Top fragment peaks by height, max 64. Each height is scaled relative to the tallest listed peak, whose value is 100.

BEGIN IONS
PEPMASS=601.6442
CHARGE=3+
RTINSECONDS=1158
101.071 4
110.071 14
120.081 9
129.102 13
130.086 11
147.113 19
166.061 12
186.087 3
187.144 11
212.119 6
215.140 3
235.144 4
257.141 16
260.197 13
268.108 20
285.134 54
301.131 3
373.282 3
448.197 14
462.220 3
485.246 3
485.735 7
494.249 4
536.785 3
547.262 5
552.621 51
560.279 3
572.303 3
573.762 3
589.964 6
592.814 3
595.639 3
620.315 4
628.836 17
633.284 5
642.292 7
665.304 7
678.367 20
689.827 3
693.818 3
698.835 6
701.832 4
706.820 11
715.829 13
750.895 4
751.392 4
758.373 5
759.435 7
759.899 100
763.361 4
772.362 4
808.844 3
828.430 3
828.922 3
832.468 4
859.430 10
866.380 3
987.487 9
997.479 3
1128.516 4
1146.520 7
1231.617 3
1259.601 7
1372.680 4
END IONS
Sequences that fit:
- FHYVPREDGGNGTLLK: firm
Bond coverage: 9 of 15
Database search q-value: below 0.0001
Observed mass: 1801.911 Da
Order not shown by the fragments: P5-D8, G9-G12
Peaks accounted for: 110.071 (imm(H)); 120.081 (imm(F)); 129.102 (y1-H2O); 130.086 (y1-NH3); 147.113 (y1); 187.144 (y3++); 215.140 (internal-TL); 257.141 (a2); 260.197 (y2); 285.134 (b2); 301.131 (internal-HY); 373.282 (y3); 448.197 (b3); 547.262 (b4); 552.621 (y15+++); 595.639 (precursor-H2O+++); 620.315 (y12-NH3++); 628.836 (y12++); 665.304 (b12++); 678.367 (y13++); 706.820 (b13-H2O++); 715.829 (b13++); 750.895 (y14-H2O++); 751.392 (y14-NH3++); 759.435 (y8); 759.899 (y14++); 763.361 (b14-H2O++); 772.362 (b14++); 828.430 (y15++)

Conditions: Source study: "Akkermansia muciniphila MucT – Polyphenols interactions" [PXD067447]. Sample: Akkermansia muciniphila ATCC BAA-835. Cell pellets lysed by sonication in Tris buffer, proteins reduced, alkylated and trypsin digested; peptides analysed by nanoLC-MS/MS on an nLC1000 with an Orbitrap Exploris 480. Sample conditions: strain: MucT (ATCC BAA-835); material: cells; medium: basal medium; treatment: vehicle control; time: 12 h. Peptides were generated by digestion with trypsin. Instrument used: Orbitrap Exploris 480. Fragmentation used: HCD.